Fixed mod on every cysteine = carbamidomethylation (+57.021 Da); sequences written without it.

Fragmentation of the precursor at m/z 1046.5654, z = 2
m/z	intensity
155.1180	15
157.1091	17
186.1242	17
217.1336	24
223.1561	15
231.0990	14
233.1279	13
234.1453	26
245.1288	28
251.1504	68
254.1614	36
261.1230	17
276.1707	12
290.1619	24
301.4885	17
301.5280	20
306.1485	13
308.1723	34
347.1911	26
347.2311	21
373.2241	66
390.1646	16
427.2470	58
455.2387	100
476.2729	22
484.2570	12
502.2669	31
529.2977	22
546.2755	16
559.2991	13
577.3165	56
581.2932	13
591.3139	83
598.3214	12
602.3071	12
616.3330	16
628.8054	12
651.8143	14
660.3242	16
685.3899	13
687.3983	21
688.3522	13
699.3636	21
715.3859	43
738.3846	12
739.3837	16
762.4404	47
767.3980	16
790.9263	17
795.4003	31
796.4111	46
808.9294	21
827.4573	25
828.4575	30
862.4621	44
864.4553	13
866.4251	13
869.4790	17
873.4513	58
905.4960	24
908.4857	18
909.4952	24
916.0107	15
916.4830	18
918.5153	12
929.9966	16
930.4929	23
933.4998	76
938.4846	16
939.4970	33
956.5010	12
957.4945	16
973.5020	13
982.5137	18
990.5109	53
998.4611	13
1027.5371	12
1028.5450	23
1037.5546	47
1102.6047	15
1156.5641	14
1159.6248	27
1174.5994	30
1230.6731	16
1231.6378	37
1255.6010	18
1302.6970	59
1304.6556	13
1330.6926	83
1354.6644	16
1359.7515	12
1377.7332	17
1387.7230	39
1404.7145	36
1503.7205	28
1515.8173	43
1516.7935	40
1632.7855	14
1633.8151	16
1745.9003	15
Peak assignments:
234.1453 y2 +SK
347.2311 y3 +L
476.2729 y4 +E
577.3165 y5 +T
762.4404 y7 +GK
918.5153 y9 +GV
1102.6047 y11 +PS
1159.6248 y12 +G
1230.6731 y13 +A
1377.7332 y14 +F
254.1614 b2 +RP
455.2387 b5 +GGS
602.3071 b6 +F
715.3859 b7 +I
862.4621 b8 +F
933.4998 b9 +A
990.5109 b10 +G
1174.5994 b12 +PS
1231.6378 b13 +G
1330.6926 b14 +V
1387.7230 b15 +G
1515.8173 b16 +K
808.9294 b17 2+ +T
1745.9003 b18 +E
873.4513 b18 2+
929.9966 b19 2+ +L
973.5020 b20 2+ +S
559.2991 y5-H2O
687.3983 y6-H2O
1359.7515 y14-H2O
916.4830 b9-NH3
864.4553 b18-H2O 2+
905.4960 a9
1302.6970 a14
1037.5546 precursor-H2O 2+
186.1242 int(GK)
231.0990 int(TE)
930.4929 b19 2+ M+1
Candidates:
1) RPGGSFIFAGPSGVGKTELSK - firm, 99%
PTMs: none
Theoretical neutral mass: 2091.1113 Da
Mass error: +2.4 ppm
Backbone bonds with an ion: 16 of 20
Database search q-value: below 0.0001
Protein match: ATP-dependent Clp protease ATP-binding subunit (OGH68_20580, A0ABY6ICN5)
Protein positions: 540-560
Precursor neutral mass: 2091.116 Da
Residues whose order the peaks leave open: R1-P2, G3-S5, P11-S12

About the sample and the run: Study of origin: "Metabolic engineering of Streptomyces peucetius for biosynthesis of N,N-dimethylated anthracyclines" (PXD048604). Sampled organism(s): Streptomyces peucetius subsp. caesius. Cleavage enzyme: trypsin. Recorded with HCD fragmentation (instrument: Q Exactive HF).